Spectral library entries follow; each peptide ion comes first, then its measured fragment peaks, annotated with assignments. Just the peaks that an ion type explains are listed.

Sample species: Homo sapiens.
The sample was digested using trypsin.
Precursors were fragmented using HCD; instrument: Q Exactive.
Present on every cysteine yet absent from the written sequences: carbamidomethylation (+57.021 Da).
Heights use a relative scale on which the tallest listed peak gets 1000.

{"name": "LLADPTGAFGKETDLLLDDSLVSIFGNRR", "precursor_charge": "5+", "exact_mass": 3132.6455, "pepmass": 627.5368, "ms2": [[120.081, 97, "immonium F"], [171.113, 28, "internal PT-28"], [175.119, 42, "y1"], [199.108, 23, "internal PT"], [199.180, 337, "a2"], [201.123, 43, "internal SL"], [227.175, 251, "b2"], [229.118, 44, "internal DL"], [298.212, 48, "b3"], [300.155, 40, "internal LAD"], [318.093, 25, "internal DDS"], [327.166, 27, "internal PTGA"], [413.239, 125, "b4"], [425.238, 50, "y7^2"], [431.178, 25, "internal LDDS"], [474.772, 117, "y8^2"], [531.313, 79, "y9^2"], [574.829, 384, "y10^2"], [632.343, 444, "y11^2"], [668.360, 37, "b7"], [680.850, 54, "y12-18^2"], [681.353, 57, "y12-18^2+i"], [689.856, 1000, "y12^2"], [699.846, 30, "b14-18^2"], [708.853, 174, "b14^2"], [737.393, 58, "y13-18^2"], [739.397, 69, "b8"], [746.397, 984, "y13^2"], [765.394, 62, "b15^2"], [799.093, 29, "y21^3"], [802.940, 186, "y14^2"], [832.441, 75, "y7-17"], [841.777, 60, "y23^3"], [859.483, 41, "y15^2"], [886.465, 31, "b9"], [907.810, 32, "y25^3"], [916.994, 25, "y16^2"], [931.512, 35, "y8-17"], [967.518, 39, "y17^2"], [1032.040, 50, "y18^2"], [1416.695, 43, "b14"]]}
Est. probability: 99%

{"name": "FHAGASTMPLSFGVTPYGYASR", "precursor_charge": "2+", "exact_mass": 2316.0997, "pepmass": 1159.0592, "ms2": [[110.071, 74, "immonium H"], [175.119, 38, "y1"], [209.103, 35, "internal HA"], [257.140, 114, "a2"], [262.151, 24, "y2"], [285.134, 655, "b2"], [333.188, 40, "y3"], [337.162, 36, "internal HAGA"], [338.161, 34, "b3-18"], [356.171, 295, "b3"], [413.193, 80, "b4"], [456.235, 93, "a5"], [484.230, 236, "b5"], [543.266, 22, "a6"], [571.261, 84, "b6"], [644.314, 22, "a7"], [654.298, 141, "b7-18"], [672.309, 111, "b7"], [775.353, 74, "a8"], [785.338, 226, "b8-18"], [796.362, 31, "y7-17"], [803.349, 287, "b8"], [813.387, 299, "y7"], [914.435, 183, "y8"], [1013.492, 98, "b10"], [1070.524, 192, "y10"], [1082.510, 23, "b11-18"], [1085.521, 72, "y21^2"], [1100.517, 33, "b11"], [1150.049, 44, "p-18^2"], [1217.593, 124, "y11"], [1229.578, 28, "b12-18"], [1247.588, 32, "b12"], [1403.678, 54, "b14"], [1417.707, 55, "y13"], [1486.711, 28, "b15-18"], [1496.753, 23, "y14-18"], [1497.747, 34, "y14-17"], [1504.720, 35, "b15"], [1514.761, 1000, "y14"], [1645.801, 185, "y15"], [1746.852, 124, "y16"], [1833.882, 167, "y17"], [1904.920, 44, "y18"], [1961.943, 140, "y19"], [2032.982, 186, "y20"]]}
Est. probability: 99%

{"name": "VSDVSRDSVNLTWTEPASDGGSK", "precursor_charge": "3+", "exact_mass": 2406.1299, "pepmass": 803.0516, "ms2": [[129.102, 32, "y1-18"], [159.092, 314, "immonium W"], [159.112, 32, "a2"], [169.097, 24, "b2-18"], [187.108, 40, "b2"], [200.139, 25, "internal NL-28"], [228.134, 26, "internal NL"], [260.139, 53, "internal TW-28"], [270.124, 33, "internal TW-18"], [288.134, 61, "internal TW"], [302.135, 42, "b3"], [348.187, 135, "y4"], [359.671, 110, "y8^2"], [463.213, 42, "y5"], [530.256, 81, "b10^2"], [550.246, 97, "y6"], [586.798, 68, "b11^2"], [621.282, 73, "y7"], [628.316, 47, "b12-18^2"], [628.814, 54, "b12-17^2"], [637.322, 67, "b12^2"], [700.323, 55, "y8-18"], [718.335, 1000, "y8"], [721.355, 98, "b13-18^2"], [759.363, 31, "b7"], [771.875, 24, "b14-18^2"], [829.366, 112, "b8-17"], [846.394, 47, "b8"], [847.378, 213, "y9"], [873.405, 40, "y17-18^2"], [917.469, 33, "a9"], [930.419, 24, "y10-18"], [945.460, 125, "b9"], [948.425, 446, "y10"], [1059.504, 260, "b10"], [1116.498, 39, "y11-18"], [1134.503, 231, "y11"], [1144.595, 68, "a11"], [1172.588, 166, "b11"], [1235.552, 98, "y12"], [1255.625, 165, "b12-18"], [1273.636, 266, "b12"], [1459.718, 36, "b13"]]}
Est. probability: 99%